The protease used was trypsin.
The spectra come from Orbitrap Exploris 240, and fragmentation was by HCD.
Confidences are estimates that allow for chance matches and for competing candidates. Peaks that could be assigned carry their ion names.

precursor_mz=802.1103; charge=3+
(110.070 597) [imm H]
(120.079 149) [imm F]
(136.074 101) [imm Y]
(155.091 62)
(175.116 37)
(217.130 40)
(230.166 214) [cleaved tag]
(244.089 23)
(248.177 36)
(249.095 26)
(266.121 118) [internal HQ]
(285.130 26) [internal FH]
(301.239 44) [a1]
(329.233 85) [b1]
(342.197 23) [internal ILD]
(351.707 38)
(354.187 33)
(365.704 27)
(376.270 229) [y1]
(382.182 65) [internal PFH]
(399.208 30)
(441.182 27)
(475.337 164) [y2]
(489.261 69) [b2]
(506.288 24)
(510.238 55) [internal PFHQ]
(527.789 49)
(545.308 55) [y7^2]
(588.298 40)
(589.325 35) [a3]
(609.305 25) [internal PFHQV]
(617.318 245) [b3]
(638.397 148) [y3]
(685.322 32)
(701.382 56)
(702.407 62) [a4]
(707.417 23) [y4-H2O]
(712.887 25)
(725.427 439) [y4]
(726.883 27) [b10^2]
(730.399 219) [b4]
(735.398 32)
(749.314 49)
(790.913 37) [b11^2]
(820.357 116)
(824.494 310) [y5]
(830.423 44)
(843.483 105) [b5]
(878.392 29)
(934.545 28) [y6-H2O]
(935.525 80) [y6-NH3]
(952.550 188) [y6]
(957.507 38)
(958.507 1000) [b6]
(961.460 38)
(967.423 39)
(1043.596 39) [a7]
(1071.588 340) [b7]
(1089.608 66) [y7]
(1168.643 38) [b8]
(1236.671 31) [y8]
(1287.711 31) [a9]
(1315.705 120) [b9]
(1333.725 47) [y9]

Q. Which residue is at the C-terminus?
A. K, lysine.

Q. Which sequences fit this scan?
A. (tmt)-VC(cam)QILDIPFHQVSYVK(tmt) (confident)

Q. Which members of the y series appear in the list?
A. y1, y2, y3, y4, y5, y6, y7, y8 and y9.

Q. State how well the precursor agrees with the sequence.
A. Theory gives m/z 802.1203; the error is then -12.4 ppm.

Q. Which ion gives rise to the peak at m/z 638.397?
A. m/z 638.397 represents y3, namely the last 3 residues (YVK), charge 1+.